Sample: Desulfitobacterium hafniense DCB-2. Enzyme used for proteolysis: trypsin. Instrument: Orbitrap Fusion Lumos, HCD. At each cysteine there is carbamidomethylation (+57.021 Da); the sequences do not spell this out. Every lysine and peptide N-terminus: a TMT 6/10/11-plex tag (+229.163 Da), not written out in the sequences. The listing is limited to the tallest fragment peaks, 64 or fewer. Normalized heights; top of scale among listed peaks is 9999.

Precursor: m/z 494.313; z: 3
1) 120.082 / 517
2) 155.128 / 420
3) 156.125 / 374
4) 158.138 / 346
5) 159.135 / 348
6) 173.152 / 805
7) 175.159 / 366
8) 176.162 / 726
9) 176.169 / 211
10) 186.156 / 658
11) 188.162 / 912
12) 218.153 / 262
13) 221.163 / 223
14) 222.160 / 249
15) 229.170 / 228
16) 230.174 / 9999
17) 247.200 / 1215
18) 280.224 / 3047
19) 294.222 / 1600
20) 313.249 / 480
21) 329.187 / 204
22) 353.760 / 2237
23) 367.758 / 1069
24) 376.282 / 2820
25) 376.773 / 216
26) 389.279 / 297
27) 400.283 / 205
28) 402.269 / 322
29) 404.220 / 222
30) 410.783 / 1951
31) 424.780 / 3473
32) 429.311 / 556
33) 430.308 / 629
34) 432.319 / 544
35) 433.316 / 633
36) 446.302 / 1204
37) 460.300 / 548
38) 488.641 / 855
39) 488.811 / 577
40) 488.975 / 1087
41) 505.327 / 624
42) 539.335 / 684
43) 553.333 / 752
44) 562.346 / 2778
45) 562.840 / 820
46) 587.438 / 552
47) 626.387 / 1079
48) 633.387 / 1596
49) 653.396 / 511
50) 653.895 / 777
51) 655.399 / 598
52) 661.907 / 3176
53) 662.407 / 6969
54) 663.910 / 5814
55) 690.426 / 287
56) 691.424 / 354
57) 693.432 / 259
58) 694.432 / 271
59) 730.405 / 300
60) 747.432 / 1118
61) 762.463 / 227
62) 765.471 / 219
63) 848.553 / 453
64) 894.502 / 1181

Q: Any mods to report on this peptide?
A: No, none to report.

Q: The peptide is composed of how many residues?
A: 7 residues.

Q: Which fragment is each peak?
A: 376.282 (y1 +K), 505.327 (y2 +E), 562.346 (y3 +G), 633.387 (y4 +A), 747.432 (y5 +N), 894.502 (y6 +F), 587.438 (b1 +K), 294.222 (b1++), 367.758 (b2++ +F), 848.553 (b3 +N), 424.780 (b3++), 460.300 (b4++ +A), 488.811 (b5++ +G), 553.333 (b6++ +E), 730.405 (y5-NH3), 488.641 (precursor-NH3+++), 120.082 (immonium F), 230.174 (intact tag), 488.975 (precursor-NH3+++ 13C)

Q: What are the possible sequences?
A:
  KFNAGEK | 99%

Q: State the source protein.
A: Elongation factor P (efp, B8FQ76), residues 53 to 59.

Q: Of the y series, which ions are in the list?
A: y1, y2, y3, y4, y5 and y6.

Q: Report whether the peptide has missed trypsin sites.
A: The sequence shows 1: after K1.

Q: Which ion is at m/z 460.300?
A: m/z 460.300 is assigned as b4++, that is, the first 4 residues (KFNA), charge 2+.